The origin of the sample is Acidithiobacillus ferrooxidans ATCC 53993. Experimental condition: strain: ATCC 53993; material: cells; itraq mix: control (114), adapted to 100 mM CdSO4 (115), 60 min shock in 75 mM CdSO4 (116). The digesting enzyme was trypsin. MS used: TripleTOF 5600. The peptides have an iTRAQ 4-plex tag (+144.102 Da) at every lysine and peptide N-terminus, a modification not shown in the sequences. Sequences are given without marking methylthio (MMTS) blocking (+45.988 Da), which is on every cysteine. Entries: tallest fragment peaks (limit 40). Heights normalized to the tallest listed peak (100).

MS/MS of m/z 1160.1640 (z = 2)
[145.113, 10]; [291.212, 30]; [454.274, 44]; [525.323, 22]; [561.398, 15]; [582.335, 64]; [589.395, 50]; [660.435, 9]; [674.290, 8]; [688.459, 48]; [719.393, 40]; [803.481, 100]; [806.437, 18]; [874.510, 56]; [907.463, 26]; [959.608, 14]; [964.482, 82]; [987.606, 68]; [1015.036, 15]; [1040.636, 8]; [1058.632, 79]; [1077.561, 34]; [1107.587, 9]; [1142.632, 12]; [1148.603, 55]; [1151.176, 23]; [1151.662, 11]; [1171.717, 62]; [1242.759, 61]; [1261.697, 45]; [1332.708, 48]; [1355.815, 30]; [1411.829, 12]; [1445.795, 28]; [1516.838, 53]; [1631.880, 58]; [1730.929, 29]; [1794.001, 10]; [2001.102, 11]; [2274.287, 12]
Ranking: {"ATKVDALAIAIGTSHGAYK": "99%"}
Modified residues: only the fixed ones | Theoretical neutral mass: 2318.3324 Da | Explained intensity: 92% | Bond coverage: 16 of 18 | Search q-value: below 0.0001 | Order not shown by the fragments: A1-K3
Assignments:
- y1+, 291.21
- y2+, 454.27
- y3+, 525.32
- y4+, 582.34
- y5+, 719.39
- y6+, 806.44
- y7+, 907.46
- y8+, 964.48
- y9+, 1077.56
- y10+, 1148.60
- y11+, 1261.70
- y12+, 1332.71
- y13+, 1445.80
- y14+, 1516.84
- y15+, 1631.88
- y16+, 1730.93
- b3+, 589.40
- b4+, 688.46
- b5+, 803.48
- b6+, 874.51
- b7+, 987.61
- b8+, 1058.63
- b9+, 1171.72
- b10+, 1242.76
- b11+, 1355.82
- b8-H2O+, 1040.64
- a3+, 561.40
- a7+, 959.61
- precursor-H2O++, 1151.18
- precursor-NH3++, 1151.66